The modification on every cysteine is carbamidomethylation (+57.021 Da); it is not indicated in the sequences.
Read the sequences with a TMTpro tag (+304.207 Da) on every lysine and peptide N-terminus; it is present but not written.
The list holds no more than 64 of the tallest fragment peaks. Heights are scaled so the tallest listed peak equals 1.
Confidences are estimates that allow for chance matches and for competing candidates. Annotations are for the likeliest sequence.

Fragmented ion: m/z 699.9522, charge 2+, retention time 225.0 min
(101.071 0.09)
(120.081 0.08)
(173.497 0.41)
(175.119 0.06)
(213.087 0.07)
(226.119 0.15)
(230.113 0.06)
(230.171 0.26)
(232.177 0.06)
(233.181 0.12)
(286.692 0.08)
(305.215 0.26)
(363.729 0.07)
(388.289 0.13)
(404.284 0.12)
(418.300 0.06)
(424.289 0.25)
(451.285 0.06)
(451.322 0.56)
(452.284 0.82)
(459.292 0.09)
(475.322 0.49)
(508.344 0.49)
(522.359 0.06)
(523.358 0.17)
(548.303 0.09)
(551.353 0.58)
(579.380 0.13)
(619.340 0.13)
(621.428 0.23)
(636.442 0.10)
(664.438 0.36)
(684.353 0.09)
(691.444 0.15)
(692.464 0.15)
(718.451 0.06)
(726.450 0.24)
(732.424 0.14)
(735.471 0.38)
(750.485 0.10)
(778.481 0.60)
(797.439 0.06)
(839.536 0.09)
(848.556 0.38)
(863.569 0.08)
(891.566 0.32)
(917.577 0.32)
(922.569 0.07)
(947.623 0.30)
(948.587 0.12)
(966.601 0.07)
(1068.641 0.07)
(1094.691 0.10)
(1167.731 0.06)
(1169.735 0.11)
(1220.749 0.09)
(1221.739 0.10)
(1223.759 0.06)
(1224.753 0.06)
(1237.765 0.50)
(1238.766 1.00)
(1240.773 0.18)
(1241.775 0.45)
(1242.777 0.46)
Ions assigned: y1+ +K = 451.322; y2+ +G = 508.344; y3+ +L = 621.428; y4+ +N = 735.471; y5+ +L = 848.556; y6+ +V = 947.623; b1+ +F = 452.284; b2+ +V = 551.353; b3+ +L = 664.438; b4+ +N = 778.481; b5+ +L = 891.566; b6+ +G = 948.587; y4-NH3+ = 718.451; a1+ = 424.289; a2+ = 523.358; a3+ = 636.442; a4+ = 750.485; a5+ = 863.569; precursor-NH3++ = 691.444; imm(F) = 120.081; intact tag = 305.215
Shortlist:
  FVLNLGK (0.99)
Modifications: only the fixed ones | Chemical formula: C54[13C]14H113N11[15N]4O15 | Calculated monoisotopic mass: 1397.8892 Da | Precursor mass error: +0.5 ppm | Explained intensity: 47% | Taxon: Mus musculus | Order not fixed by the main ion series: none

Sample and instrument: The origin of the sample is Mus musculus. The protease used was trypsin. Instrument used: Orbitrap Fusion. Fragmentation used: HCD.